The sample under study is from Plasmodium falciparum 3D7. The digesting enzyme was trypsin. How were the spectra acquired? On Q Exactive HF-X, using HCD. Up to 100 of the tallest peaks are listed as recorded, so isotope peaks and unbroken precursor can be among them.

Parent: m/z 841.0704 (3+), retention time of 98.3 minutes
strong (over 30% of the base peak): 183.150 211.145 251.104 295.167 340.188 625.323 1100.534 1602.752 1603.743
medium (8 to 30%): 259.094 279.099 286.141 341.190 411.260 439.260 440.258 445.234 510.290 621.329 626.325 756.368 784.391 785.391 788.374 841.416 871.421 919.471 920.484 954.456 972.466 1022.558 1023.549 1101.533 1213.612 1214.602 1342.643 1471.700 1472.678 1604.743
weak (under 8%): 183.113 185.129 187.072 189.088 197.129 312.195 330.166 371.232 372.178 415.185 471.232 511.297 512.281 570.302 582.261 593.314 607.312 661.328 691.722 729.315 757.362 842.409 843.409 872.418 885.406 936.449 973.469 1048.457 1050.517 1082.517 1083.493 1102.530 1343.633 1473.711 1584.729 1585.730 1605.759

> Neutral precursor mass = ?
2520.189 Da = 3 × (m/z − 1.00728).

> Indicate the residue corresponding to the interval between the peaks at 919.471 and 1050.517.
Spacing 131.046 -> methionine (M), residue mass 131.040.

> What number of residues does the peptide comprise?
It contains 21 residues.

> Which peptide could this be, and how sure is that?
KIESYYSTQIEEMPLEVADYL [99%]

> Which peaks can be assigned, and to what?
286.141 int. VAD; 295.167 y2; 330.166 int. IES; 340.188 int. PLE; 341.190 int. PLE iso1; 371.232 b3; 372.178 int. IEE; 415.185 int. EVAD; 439.260 int. PLEV; 471.232 int. EMPL; 510.290 int. PLEVA; 511.297 int. PLEVA iso1; 607.312 b10++; 621.329 b5; 625.323 int. PLEVAD; 626.325 int. PLEVAD iso1; 784.391 b6; 785.391 b6 iso1; 871.421 b7; 872.418 b7 iso1; 919.471 y8; 954.456 b8-H2O; 972.466 b8; 973.469 b8 iso1; 1050.517 y9; 1082.517 b9-H2O; 1083.493 b9-NH3; 1100.534 b9; 1101.533 b9 iso1; 1102.530 b9 iso2; 1213.612 b10; 1342.643 b11; 1471.700 b12; 1584.729 b13-H2O; 1585.730 b13-H2O iso1; 1602.752 b13; 1603.743 b13 iso1; 1604.743 b13 iso2; 1605.759 b13 iso3

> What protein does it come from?
RNA helicase (PF3D7_1468700, Q8IKF0), residues 378 to 398.

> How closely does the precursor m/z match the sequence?
-3.5 ppm, based on a calculated m/z of 841.0733.